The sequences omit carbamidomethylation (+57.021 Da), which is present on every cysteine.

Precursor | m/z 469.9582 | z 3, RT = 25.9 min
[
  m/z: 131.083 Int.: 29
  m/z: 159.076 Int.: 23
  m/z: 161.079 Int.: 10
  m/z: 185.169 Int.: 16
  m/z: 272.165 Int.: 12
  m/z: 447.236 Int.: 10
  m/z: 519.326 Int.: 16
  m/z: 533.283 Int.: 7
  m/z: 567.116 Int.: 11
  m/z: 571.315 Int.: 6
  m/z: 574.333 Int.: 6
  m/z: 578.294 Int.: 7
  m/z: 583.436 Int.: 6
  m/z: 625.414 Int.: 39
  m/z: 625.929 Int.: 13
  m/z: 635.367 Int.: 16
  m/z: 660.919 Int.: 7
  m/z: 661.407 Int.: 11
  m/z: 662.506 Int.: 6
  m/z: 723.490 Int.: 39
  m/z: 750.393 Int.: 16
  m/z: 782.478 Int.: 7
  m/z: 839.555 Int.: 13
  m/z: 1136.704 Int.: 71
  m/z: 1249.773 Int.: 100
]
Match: SALVNSLPKPILR
Probability correct: 0.90
Close rivals: none
Elemental formula: C64H114N18O17
Share of listed intensity explained: 47%
Backbone bonds with an ion: 5 of 12
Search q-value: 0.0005
Order not fixed by the main ion series: N5-L7, P8-R13
Peak labels:
131.083 → a2+
159.076 → b2+
272.165 → b3+
519.326 → y9++
625.414 → y11++
660.919 → y12++
723.490 → y6+
1136.704 → y10+

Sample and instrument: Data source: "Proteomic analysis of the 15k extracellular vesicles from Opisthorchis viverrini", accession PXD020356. Sample origin: Opisthorchis viverrini. 15k EVs trypsin-shaved for surface peptides; sonicated to release cargo; pellet solubilised in Triton X-100/SDS for membrane proteins; SDS-PAGE in-gel digestion; Zip-Tip desalting; nanoLC C18 3-40% acetonitrile gradient; TripleTOF 6600 positive-mode IDA. Conditions of this sample: material: extracellular vesicles pelleting at 15,000 g (microvesicles); extract: EV cargo (luminal) proteins. The peptides come from proteins digested with trypsin. The mass spectrometer used for acquisition was TripleTOF 6600.